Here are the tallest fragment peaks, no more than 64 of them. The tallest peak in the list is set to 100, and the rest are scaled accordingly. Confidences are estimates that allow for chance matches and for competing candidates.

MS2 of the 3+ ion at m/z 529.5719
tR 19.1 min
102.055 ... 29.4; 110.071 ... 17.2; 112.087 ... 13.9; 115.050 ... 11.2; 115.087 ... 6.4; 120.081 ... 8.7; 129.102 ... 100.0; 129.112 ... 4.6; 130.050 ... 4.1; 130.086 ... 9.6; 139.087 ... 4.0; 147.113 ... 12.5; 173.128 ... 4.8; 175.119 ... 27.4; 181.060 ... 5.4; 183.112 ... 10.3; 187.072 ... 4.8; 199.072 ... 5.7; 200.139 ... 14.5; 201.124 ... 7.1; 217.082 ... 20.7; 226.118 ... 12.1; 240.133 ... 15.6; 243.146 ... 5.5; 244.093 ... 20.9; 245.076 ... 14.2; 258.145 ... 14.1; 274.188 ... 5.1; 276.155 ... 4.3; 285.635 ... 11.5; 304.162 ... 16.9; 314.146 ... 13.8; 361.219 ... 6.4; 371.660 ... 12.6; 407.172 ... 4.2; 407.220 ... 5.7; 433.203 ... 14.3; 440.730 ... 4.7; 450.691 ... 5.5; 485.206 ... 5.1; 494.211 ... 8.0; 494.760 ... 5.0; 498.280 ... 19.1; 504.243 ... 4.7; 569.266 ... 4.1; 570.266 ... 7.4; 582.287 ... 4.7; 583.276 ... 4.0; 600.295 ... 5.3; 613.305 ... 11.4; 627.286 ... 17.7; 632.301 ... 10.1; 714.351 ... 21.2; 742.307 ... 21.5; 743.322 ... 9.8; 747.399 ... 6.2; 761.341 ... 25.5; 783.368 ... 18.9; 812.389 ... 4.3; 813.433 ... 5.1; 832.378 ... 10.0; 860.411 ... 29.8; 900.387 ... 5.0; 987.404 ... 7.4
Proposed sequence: DENKLSSAN[Deamidated]GHEER (prob. 0.99)
Modifications: deamidation on N9
Formula: C62H99N21O28
Precursor error: -1.9 ppm
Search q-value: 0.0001
Protein match: RNA-binding protein 39 (RBM39, Q14498)
Organism: Homo sapiens
Marked peaks: y1 = 175.12; y2 = 304.16; y3 = 433.20; y4 = 570.27; y4^2+ = 285.64; y5 = 627.29; y5^2+ = 314.15; y6 = 742.31; y6^2+ = 371.66; y7^2+ = 407.17; y8 = 900.39; y8^2+ = 450.69; y9 = 987.40; y9^2+ = 494.21; b2 = 245.08; b5 = 600.30; y9-H2O^2+ = 485.21; b5-H2O = 582.29; b5-NH3 = 583.28; a2 = 217.08; int. AN[Deamidated]G = 244.09; imm E = 102.06; imm H = 110.07; imm R-NH3 = 112.09; imm R = 129.11

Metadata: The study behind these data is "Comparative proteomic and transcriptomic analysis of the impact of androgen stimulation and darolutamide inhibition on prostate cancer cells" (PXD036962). The sample was sourced from Homo sapiens. Conditions of this sample: strain: VCaP; material: prostate cancer cell line. Protease for the digest: trypsin. For these measurements the instrument was Q Exactive Plus and fragmentation was done by HCD.